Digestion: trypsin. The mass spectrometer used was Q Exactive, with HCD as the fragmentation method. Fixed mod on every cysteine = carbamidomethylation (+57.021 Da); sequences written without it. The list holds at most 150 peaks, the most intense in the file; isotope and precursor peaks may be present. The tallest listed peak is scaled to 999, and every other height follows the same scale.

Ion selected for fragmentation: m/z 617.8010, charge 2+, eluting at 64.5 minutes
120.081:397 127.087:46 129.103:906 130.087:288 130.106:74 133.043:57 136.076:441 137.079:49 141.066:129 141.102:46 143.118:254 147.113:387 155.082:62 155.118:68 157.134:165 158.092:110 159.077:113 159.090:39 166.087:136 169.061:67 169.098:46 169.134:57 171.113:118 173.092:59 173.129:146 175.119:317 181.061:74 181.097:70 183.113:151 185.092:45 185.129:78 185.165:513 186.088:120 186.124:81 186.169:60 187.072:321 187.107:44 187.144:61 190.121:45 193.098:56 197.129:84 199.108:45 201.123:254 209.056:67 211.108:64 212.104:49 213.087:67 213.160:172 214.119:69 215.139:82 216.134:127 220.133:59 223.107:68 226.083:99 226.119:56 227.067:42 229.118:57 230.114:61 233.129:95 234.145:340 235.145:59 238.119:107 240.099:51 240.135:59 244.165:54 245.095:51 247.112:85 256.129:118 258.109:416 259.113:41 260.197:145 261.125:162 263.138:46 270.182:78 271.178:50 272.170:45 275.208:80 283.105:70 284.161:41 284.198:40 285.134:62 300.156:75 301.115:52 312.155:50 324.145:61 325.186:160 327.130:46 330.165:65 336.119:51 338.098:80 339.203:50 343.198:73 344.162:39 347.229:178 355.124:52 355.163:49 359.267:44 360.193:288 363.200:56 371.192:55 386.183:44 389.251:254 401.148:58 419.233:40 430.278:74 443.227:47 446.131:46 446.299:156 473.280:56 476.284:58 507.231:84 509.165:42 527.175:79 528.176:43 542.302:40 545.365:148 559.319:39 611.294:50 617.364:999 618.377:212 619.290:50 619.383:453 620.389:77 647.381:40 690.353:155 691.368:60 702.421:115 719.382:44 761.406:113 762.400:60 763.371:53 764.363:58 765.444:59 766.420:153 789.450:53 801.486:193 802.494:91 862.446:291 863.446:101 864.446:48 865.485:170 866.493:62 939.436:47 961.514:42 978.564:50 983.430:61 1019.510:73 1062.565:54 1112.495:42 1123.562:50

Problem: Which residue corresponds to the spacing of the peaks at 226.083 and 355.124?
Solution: The distance between the peaks is 129.041, which fits the residue mass of glutamate (E), 129.043.

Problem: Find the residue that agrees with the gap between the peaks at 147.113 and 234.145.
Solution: Gap: 87.032 | Match: serine (S) | Residue mass: 87.032

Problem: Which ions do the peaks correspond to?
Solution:
129.103  y1-H2O+
136.076  imm Y
147.113  y1+
234.145  y2+
130.087  y1-NH3+
347.229  y3+
446.299  y4+
545.365  y5+
216.134  y2-H2O+
226.083  b2+
338.098  b3-NH3+
527.175  b5+
130.106  y1-H2O+ isotope
209.056  b2-NH3+
765.444  y7+
355.124  b3+
1123.562  y10+
137.079  imm Y isotope
327.130  a3+
528.176  b5+ isotope
509.165  b5-H2O+

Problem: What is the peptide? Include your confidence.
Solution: [Gln->pyro-Glu]-QNEDGYVVLSK (near certain, 99%)